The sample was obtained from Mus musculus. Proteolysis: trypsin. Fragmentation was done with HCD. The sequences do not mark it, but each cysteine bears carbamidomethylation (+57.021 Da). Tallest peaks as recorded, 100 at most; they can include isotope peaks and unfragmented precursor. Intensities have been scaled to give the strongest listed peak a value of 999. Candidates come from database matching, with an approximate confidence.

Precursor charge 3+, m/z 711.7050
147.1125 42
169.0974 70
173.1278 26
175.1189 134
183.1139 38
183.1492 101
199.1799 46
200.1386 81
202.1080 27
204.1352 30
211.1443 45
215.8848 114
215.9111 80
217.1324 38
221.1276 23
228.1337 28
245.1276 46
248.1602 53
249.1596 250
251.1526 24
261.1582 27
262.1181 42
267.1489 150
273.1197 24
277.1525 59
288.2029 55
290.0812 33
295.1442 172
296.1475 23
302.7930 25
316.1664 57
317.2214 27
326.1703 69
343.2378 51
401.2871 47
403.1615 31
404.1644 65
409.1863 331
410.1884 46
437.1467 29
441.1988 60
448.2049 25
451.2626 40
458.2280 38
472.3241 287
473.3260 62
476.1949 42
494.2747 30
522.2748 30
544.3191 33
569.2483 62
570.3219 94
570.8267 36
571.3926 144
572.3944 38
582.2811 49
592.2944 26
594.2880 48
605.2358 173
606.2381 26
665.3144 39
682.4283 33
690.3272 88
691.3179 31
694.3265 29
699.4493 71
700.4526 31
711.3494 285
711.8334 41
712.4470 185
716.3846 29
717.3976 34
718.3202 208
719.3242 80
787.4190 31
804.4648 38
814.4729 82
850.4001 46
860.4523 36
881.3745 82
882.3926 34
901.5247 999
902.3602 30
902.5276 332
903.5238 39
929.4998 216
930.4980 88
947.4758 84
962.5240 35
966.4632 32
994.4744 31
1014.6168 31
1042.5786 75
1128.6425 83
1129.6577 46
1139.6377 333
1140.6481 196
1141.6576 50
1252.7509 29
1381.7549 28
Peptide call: YIPAFCELPLDDQVALLR
Certainty: high
Alternatives: none
Modified residues: only the fixed ones
Theoretical neutral mass: 2132.0976 Da
Cleavages seen: 13 of 17
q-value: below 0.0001
Organism: Mus musculus
Precursor neutral mass: 2132.093 Da
Annotated peaks: y1 175.1189, a2 249.1596, b2 277.1525, y2 288.2029, int. PAF 316.1664, int. PLD 326.1703, y3 401.2871, int. CEL 403.1615, int. FCE 437.1467, int. PLDD 441.1988, y4 472.3241, y4 13C 473.3260, int. PAFC 476.1949, y10++ 570.3219, y10++ 13C 570.8267, y5 571.3926, y5 13C 572.3944, int. PAFCE 605.2358, int. PAFCE 13C 606.2381, y6-NH3 682.4283, y6 699.4493, y6 13C 700.4526, int. PAFCEL 718.3202, int. PAFCEL 13C 719.3242, y7 814.4729, b7 881.3745, y8 929.4998, y8 13C 930.4980, b8 994.4744, y9 1042.5786, y10 1139.6377, y10 13C 1140.6481, y10 13C2 1141.6576, y12 1381.7549